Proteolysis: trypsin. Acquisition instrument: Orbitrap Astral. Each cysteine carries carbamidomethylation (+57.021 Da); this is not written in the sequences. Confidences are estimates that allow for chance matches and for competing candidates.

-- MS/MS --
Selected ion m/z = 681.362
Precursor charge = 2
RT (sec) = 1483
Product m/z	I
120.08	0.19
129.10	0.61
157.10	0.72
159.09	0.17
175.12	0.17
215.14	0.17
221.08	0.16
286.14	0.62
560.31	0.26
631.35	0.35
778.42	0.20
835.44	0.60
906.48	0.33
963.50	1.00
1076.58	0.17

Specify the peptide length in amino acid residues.
14 amino acid residues.

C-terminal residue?
Residue: arginine (R).

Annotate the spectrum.
175.12 [y(1)+ +R]; 560.31 [y(5)+]; 631.35 [y(6)+ +A]; 778.42 [y(7)+ +F]; 835.44 [y(8)+ +G]; 906.48 [y(9)+ +A]; 963.50 [y(10)+ +G]; 1076.58 [y(11)+ +I]; 157.10 [b(2)+ +GV]; 286.14 [b(3)+ +E]; 129.10 [a(2)+]; 120.08 [imm. F]

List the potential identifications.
{"GVEIGAGFASVAQR": "99%"}

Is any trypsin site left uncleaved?
No missed sites.

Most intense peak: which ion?
m/z 963.50 is identified as y(10)+, representing the last 10 residues (GAGFASVAQR), charge 1+.

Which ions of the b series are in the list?
b2 and b3.